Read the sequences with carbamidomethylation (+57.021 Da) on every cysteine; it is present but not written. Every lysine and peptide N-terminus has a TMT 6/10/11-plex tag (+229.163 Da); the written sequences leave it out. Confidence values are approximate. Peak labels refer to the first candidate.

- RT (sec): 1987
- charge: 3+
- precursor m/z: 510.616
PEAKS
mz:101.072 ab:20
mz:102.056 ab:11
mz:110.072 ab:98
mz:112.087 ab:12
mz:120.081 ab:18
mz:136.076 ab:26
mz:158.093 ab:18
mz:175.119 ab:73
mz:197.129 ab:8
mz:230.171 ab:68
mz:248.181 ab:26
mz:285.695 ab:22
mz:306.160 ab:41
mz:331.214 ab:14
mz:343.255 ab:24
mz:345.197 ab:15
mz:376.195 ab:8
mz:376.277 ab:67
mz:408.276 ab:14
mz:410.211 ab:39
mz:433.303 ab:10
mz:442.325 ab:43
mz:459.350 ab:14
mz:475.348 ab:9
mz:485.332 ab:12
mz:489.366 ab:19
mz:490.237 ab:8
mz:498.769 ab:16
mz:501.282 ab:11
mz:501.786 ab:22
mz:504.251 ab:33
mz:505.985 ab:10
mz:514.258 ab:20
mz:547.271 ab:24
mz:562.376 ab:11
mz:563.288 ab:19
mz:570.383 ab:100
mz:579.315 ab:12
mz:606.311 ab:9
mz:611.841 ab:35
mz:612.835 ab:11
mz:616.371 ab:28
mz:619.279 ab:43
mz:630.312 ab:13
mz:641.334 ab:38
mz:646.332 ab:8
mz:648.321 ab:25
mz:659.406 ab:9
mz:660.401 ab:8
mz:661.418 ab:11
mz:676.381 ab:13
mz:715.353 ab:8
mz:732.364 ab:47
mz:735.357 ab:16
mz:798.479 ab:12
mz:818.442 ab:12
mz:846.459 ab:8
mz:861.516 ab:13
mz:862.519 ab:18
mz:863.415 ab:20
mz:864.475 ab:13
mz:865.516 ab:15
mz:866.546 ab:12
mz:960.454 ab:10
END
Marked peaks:
175.119: y_1
376.195: y_3
504.251: y_4
619.279: y_5
732.364: y_6
863.415: y_7
960.454: y_8
343.255: b_1
442.325: b_2
570.383: b_3
798.479: b_5
158.093: y_1-NH3
101.072: Imm-Q
112.087: Imm-R-NH3
230.171: cleaved tag
First choice: IVQPMIDQSNR
ID confidence: 99%
Alternative assignments: nothing close
Molecular formula: C62[13C]4H113N18[15N]O20S; Calculated monoisotopic mass: 1528.8235 Da; Bonds covered: 9 of 10; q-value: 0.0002; Measured neutral mass: 1528.826 Da; Order not fixed by the main ion series: S9-N10

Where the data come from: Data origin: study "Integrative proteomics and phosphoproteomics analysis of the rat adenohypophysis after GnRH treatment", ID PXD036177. Species sampled: Rattus norvegicus. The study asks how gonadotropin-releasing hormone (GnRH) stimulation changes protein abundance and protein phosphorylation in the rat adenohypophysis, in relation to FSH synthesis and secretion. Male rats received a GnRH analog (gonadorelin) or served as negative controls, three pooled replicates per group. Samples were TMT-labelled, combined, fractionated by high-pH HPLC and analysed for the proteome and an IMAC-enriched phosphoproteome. Protease: trypsin. Recorded with HCD fragmentation (instrument: Q Exactive HF).